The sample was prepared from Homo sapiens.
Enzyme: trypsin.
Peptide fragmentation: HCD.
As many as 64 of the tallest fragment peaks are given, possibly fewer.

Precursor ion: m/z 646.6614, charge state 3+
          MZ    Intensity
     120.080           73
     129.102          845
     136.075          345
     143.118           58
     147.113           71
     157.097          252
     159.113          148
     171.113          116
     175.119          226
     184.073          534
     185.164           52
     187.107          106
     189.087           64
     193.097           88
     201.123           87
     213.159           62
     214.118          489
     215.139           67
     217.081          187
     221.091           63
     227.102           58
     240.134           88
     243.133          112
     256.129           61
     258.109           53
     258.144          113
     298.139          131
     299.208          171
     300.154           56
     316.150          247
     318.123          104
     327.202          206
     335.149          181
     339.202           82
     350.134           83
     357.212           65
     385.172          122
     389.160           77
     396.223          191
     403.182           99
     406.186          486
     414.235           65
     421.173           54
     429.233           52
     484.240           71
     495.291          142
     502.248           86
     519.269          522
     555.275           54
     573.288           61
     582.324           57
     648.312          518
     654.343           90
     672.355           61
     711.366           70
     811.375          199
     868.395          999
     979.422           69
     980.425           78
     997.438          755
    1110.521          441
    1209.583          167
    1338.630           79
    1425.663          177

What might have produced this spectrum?
[Carbamyl]-IGLSVSEVIEGYEIAC[Carbamidomethyl]R
Assignment confidence: 99%

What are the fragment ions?
- y7, 868.40
- a1, 129.10
- y8, 997.44
- y4, 519.27
- y5, 648.31
- b2, 214.12
- y3, 406.19
- y9, 1110.52
- imm Y, 136.08
- b1, 157.10
- y5-17(2+), 316.15
- y1, 175.12
- b3, 327.20
- y6, 811.38
- b4-18, 396.22
- internal-SE, 217.08
- y2, 335.15
- y12, 1425.66
- a3, 299.21
- y10, 1209.58
- internal-SV-28, 159.11
- b5-18, 495.29
- internal-GL, 171.11
- internal-GLS, 258.14
- internal-IE, 243.13
- internal-SV, 187.11
- y2-17, 318.12
- internal-SVSE, 403.18
- internal-GY-28, 193.10
- internal-GLS-18, 240.13
- internal-LS, 201.12
- y4-17, 502.25
- internal-EGY, 350.13
- y11, 1338.63
- y8-18 isotope, 980.43
- y3-17, 389.16
- b7-18, 711.37
- y8-18, 979.42
- internal-IE-28, 215.14
- internal-GLSV, 357.21
- b4, 414.24
- internal-SE-28, 189.09
- internal-GY, 221.09
- internal-VI, 213.16
- internal-GL-28, 143.12
- b6-18, 582.32
- internal-IEG, 300.15
- internal-VI-28, 185.16
- internal-SEVI, 429.23

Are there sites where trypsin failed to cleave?
None.

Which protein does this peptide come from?
T-complex protein 1 subunit theta (CCT8, P50990), residues 121 to 137.

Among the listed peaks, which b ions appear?
b1, b2, b3 and b4.